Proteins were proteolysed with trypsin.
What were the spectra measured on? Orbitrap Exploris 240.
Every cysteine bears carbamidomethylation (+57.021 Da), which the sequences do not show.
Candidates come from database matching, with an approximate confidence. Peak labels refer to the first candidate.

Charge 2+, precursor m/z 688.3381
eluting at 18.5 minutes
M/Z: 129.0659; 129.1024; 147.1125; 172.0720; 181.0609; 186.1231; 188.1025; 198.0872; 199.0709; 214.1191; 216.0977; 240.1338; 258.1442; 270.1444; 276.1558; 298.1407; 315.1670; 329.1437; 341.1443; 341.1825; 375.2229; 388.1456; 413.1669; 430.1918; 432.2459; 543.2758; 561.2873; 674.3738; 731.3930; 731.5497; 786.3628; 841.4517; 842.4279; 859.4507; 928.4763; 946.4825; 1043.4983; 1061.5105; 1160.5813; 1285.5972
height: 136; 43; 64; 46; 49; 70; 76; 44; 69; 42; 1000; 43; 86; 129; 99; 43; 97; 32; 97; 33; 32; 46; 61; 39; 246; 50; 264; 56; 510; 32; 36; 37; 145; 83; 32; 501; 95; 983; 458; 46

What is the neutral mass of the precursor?
Taking the proton mass 1.00728 off the m/z and then multiplying by 2 gives 1374.662 Da.

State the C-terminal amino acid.
K = lysine.

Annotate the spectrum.
129.10 [y1-H2O], 147.11 [y1], 186.12 [int NV-CO], 188.10 [a2], 198.09 [b2-H2O], 199.07 [b2-NH3], 214.12 [int NV], 216.10 [b2], 258.14 [y2-H2O], 276.16 [y2], 298.14 [b3-NH3], 315.17 [b3], 329.14 [int NVD], 375.22 [y3], 388.15 [int DSQG], 413.17 [b4-NH3], 430.19 [b4], 432.25 [y4], 543.28 [y5-H2O], 561.29 [y5], 674.37 [y6], 731.39 [y7], 842.43 [y8-NH3], 859.45 [y8], 928.48 [y9-H2O], 946.48 [y9], 1043.50 [y10-H2O], 1061.51 [y10], 1160.58 [y11]

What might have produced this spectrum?
TNVDSQGIEGVEK, probability 0.99

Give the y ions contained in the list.
y1, y2, y3, y4, y5, y6, y7, y8, y9, y10 and y11.

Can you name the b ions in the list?
b2, b3 and b4.